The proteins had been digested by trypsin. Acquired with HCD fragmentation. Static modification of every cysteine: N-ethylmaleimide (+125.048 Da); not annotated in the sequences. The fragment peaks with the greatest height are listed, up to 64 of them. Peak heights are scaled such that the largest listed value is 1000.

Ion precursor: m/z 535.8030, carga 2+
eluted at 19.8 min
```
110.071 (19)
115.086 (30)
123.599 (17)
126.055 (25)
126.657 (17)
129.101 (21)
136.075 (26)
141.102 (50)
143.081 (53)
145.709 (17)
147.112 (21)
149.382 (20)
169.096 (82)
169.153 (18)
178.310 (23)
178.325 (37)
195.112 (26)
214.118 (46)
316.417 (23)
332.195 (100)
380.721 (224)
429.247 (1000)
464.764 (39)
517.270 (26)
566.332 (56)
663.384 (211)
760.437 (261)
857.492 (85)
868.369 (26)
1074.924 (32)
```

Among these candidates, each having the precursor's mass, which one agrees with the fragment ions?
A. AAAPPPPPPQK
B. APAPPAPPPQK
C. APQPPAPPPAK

Selected: A, AAAPPPPPPQK. Matches (b and y ions) = 11 for A, 3 for B and 2 for C.

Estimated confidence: 99%
Interpreted peaks:
- y_1, 147.112
- y_5, 566.332
- y_6, 663.384
- y_6^2+, 332.195
- y_7, 760.437
- y_7^2+, 380.721
- y_8, 857.492
- y_8^2+, 429.247
- y_9^2+, 464.764
- b_2, 143.081
- b_3, 214.118
- y_1-18, 129.101
- a_2, 115.086
- internal AP-28, 141.102
- internal AP, 169.096
- internal PP, 195.112